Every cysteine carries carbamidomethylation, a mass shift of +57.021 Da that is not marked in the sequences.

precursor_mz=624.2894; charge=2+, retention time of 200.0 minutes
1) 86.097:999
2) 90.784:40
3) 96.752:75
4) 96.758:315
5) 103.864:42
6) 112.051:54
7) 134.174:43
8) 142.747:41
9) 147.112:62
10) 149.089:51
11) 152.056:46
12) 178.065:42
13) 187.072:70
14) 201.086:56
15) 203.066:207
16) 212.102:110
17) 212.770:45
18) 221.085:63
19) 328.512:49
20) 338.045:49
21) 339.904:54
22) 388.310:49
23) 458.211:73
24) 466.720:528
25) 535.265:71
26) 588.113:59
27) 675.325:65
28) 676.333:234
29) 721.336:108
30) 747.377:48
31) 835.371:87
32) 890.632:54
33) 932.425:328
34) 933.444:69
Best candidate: SDLPNADSETAK
Confidence in the match: confident
Calculated mass: 1246.5677 Da | Precursor mass error: -2.8 ppm | Matched intensity: 62% | Backbone bonds with an ion: 6 of 11 | Neutral mass: 1246.564 Da | Residues whose order the peaks leave open: S1-D2, A6-D7, S8-A11
Explained peaks: L/I immonium = 86.097 | y9^2 = 466.720 | y9 = 932.425 | b2 = 203.066 | internal PN = 212.102 | y7 = 721.336 | y8 = 835.371 | y9-NH3^2 = 458.211 | y5 = 535.265 | internal AD = 187.072 | y1 = 147.112

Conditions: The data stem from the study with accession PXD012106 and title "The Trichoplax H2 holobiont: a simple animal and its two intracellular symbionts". The analysed material came from Trichoplax sp. H2. Digestion was done with trypsin. Tandem mass spectra were obtained on Q Exactive by means of HCD fragmentation.